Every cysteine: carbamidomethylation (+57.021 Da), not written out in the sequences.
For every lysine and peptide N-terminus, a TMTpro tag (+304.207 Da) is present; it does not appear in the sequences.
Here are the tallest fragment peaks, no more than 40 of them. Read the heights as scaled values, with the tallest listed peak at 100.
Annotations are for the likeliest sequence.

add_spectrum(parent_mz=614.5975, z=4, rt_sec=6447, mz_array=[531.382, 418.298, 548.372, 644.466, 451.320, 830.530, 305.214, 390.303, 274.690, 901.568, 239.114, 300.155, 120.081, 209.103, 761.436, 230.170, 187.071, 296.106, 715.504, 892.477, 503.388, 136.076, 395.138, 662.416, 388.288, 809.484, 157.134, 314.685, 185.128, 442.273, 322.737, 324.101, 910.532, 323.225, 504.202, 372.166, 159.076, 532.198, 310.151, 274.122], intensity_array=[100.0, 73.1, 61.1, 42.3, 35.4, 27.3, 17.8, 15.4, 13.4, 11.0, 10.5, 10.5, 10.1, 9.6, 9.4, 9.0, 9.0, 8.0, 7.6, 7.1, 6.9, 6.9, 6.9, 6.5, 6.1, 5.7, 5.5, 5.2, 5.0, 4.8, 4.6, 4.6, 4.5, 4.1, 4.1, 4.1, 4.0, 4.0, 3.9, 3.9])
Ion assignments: 451.320 = y1, 548.372 = y2, 274.690 = y2++, 662.416 = y3, 809.484 = y4, 910.532 = y5, 418.298 = b1, 531.382 = b2, 644.466 = b3, 715.504 = b4, 830.530 = b5, 901.568 = b6, 390.303 = a1, 503.388 = a2, 157.134 = int LA-CO, 159.076 = int AD-CO, 185.128 = int LA, 187.071 = int AD, 209.103 = int AH, 239.114 = int HT, 274.122 = int LC, 296.106 = int CY-CO, 300.155 = int LAD, 310.151 = int AHT, 324.101 = int CY, 372.166 = int YAH, 395.138 = int CYA, 532.198 = int CYAH, 120.081 = F immonium, 136.076 = Y immonium, 305.214 = whole tag
Leading candidate: LILADALCYAHTFNPK
Chance of being right: 99%
PTMs: only the fixed ones
Elemental formula: C101[13C]14H181N23[15N]4O29S
Mass error: +0.8 ppm
Share of listed intensity explained: 91%
Cleavages seen: 11 of 15
Source protein: Cytosol aminopeptidase (Lap3, Q68FS4)
Position in protein: 369-384

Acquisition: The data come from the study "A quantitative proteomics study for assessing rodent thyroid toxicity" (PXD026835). The sample analysed here came from Rattus norvegicus. The sample: strain: Wistar (RjHan:WI), male; material: liver; fraction: 1. Cleaved with trypsin. Tandem mass spectra were obtained on Q Exactive HF by means of HCD fragmentation.